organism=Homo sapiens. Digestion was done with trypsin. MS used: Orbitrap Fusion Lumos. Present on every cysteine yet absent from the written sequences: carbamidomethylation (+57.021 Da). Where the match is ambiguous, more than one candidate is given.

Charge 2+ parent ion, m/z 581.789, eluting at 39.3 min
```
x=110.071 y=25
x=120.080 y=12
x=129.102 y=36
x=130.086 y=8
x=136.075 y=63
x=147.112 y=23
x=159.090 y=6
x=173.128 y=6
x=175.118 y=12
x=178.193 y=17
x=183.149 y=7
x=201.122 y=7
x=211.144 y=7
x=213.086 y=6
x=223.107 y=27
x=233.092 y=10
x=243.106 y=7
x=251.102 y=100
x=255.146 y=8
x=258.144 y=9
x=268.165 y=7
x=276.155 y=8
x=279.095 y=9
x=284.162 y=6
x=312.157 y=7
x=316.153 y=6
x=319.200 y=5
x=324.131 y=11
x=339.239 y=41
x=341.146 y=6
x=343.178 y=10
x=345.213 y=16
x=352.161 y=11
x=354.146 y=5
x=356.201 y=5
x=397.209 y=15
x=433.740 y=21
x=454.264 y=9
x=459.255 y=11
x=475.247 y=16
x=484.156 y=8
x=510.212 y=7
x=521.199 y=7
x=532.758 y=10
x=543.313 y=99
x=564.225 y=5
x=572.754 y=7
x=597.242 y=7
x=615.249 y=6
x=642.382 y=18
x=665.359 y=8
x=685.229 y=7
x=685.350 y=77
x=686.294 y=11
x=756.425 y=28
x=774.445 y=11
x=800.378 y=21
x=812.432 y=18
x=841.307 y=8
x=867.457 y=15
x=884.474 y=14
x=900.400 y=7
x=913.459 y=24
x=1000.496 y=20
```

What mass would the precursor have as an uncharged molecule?
By the relation M = (m/z − 1.00728) × 2, M is 1161.563 Da.

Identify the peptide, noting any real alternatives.
DYQNVPGIEK - 99%

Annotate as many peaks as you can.
y1-H2O = 129.102; y1-NH3 = 130.086; Y immonium = 136.075; y1 = 147.112; a2 = 251.102; y2-H2O = 258.144; int(PGI) = 268.165; y2 = 276.155; b2 = 279.095; int(PGIE) = 397.209; y8-H2O^2 = 433.740; b4 = 521.199; y5 = 543.313; y6 = 642.382; y7 = 756.425; y8-NH3 = 867.457; y8 = 884.474